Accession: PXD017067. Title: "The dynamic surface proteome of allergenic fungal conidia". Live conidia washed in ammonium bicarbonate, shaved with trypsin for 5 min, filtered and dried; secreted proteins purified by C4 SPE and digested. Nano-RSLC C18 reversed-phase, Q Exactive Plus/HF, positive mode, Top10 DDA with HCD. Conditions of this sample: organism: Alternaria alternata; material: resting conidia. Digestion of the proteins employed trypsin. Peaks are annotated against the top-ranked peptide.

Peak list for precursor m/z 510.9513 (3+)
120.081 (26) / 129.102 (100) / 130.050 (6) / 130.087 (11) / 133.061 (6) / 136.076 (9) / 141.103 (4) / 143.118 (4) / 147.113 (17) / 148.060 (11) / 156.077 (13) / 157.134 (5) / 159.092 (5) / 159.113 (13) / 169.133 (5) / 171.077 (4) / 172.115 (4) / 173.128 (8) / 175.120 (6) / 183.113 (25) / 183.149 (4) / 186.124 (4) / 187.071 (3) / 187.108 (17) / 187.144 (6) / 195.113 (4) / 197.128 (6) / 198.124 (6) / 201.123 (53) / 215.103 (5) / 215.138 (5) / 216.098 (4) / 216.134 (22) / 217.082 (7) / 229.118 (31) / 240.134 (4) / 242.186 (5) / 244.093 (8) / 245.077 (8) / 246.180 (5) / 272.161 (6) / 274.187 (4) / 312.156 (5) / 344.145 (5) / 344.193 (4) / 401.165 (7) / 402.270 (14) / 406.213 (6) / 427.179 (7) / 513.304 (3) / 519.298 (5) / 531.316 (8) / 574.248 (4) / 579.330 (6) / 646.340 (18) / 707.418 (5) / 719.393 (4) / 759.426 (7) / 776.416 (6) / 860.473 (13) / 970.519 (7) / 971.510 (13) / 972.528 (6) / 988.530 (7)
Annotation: 129.102 -> y1-H2O | 130.087 -> y1-NH3 | 147.113 -> y1 | 201.123 -> a2 | 229.118 -> b2 | 246.180 -> y2 | 272.161 -> b5^2 | 344.145 -> DEV internal | 344.193 -> SKQ internal | 401.165 -> DEVG internal | 402.270 -> y4 | 513.304 -> y5-H2O | 531.316 -> y5 | 646.340 -> y6 | 759.426 -> y7 | 860.473 -> y8 | 970.519 -> y9-H2O | 971.510 -> y9-NH3 | 988.530 -> y9
Best match: LDVSKQTIDEVGVK [confident]
Modifications: none; Chemical formula: C66H115N17O24; Calculated monoisotopic mass: 1529.8301 Da; Error: +1.3 ppm; Matched intensity: 50%; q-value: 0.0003; Protein match: Sulfate adenylyltransferase (MET3, A0A177E1R8); Neutral mass: 1529.832 Da; Cleavage: one end was not made by the enzyme; Residues the ladder does not order: L1-D2, V3-K5, V11-G12